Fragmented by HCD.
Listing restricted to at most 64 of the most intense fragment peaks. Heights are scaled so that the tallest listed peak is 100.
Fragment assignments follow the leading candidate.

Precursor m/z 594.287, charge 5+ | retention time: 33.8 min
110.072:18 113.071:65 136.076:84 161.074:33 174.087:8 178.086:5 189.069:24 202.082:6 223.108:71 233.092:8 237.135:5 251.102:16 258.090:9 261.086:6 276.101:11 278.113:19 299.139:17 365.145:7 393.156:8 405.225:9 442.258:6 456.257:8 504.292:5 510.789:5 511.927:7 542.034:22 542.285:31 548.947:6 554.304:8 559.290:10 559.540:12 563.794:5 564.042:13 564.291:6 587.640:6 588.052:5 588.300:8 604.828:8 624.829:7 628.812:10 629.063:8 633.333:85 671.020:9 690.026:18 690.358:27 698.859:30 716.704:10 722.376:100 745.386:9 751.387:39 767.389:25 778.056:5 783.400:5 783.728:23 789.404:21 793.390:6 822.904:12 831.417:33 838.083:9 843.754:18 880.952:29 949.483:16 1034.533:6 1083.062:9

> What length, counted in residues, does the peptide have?
The peptide is 27 residues long.

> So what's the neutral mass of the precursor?
First m/z − 1.00728, then × 5: 2966.399 Da.

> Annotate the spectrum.
456.257 is y4, 442.258 is y8(2+), 510.789 is y9(2+), 554.304 is y10(2+), 604.828 is y11(2+), 633.333 is y12(2+), 698.859 is y13(2+), 767.389 is y14(2+), 511.927 is y14(3+), 831.417 is y15(2+), 880.952 is y16(2+), 587.640 is y16(3+), 949.483 is y17(2+), 671.020 is y18(3+), 1034.533 is y19(2+), 690.026 is y19(3+), 1083.062 is y20(2+), 722.376 is y20(3+), 751.387 is y21(3+), 789.404 is y22(3+), 843.754 is y23(3+), 189.069 is b2, 276.101 is b3, 624.829 is y12-NH3(2+), 822.904 is y15-NH3(2+), 258.090 is b3-H2O, 161.074 is a2, 174.087 is int(NS-CO), 202.082 is int(NS), 223.108 is int(SY-CO), 233.092 is int(SY-H2O), 237.135 is int(HV), 251.102 is int(SY), 278.113 is int(YN), 365.145 is int(YNS), 405.225 is int(PGLH), 504.292 is int(PGLHV), 110.072 is imm H, 136.076 is imm Y, 690.358 is y19(3+) 13C

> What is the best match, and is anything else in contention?
GMSYYNSPGLHVQHMGTSHGITRPSPR (0.99)

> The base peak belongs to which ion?
mz=722.376; ion=y20(3+); description=the last 20 residues (PGLHVQHMGTSHGITRPSPR), charge 3+

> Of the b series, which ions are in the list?
b2 and b3.

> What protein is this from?
Coiled-coil domain-containing protein 6 (CCDC6, Q16204), residues 389 to 415.

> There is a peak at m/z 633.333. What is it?
That's y12(2+) at m/z 633.333, in other words the last 12 residues (GTSHGITRPSPR), charge 2+.